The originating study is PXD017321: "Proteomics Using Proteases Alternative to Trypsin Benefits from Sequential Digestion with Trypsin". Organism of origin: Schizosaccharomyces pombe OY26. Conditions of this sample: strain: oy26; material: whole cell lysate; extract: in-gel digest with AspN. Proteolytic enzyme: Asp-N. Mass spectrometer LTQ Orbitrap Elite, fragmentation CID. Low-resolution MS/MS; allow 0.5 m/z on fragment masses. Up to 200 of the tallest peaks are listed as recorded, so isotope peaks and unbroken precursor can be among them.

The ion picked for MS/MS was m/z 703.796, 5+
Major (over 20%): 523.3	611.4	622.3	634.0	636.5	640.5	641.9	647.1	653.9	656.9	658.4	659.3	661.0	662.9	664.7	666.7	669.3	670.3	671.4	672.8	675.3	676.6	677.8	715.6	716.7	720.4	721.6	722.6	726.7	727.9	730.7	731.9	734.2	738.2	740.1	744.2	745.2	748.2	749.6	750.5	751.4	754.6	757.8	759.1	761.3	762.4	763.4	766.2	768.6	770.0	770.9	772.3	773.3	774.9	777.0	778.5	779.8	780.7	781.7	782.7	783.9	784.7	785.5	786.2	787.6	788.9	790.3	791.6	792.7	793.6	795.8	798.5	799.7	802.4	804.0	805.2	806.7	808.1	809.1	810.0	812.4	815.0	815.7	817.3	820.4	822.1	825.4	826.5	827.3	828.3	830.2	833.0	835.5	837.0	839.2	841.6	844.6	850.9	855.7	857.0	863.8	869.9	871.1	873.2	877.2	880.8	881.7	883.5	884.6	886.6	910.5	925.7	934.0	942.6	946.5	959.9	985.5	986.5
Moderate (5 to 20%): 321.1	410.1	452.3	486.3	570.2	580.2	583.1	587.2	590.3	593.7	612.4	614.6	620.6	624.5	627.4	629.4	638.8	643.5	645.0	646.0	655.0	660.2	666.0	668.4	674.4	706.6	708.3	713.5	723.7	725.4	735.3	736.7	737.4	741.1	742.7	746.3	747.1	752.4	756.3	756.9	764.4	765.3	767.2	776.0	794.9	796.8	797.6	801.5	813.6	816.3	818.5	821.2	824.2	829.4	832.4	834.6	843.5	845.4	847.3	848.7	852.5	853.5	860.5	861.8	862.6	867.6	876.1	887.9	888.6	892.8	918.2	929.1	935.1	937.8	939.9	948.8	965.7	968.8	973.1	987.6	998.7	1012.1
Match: SIAKNIENDPSKGWVVQKFGGTSVGKFPIKIAV (fairly confident)
Mods: none | Elemental formula: C162H260N42O45 | Source protein: Aspartokinase (hom3, O60163) | Protein's organism: Schizosaccharomyces pombe | Precursor neutral mass: 3513.944 Da
Fragment matches:
m/z 627.4: b6
m/z 640.5: y6
m/z 787.6: y7
m/z 869.9: b16 2+
m/z 985.5: b9
m/z 986.5: b9 isotope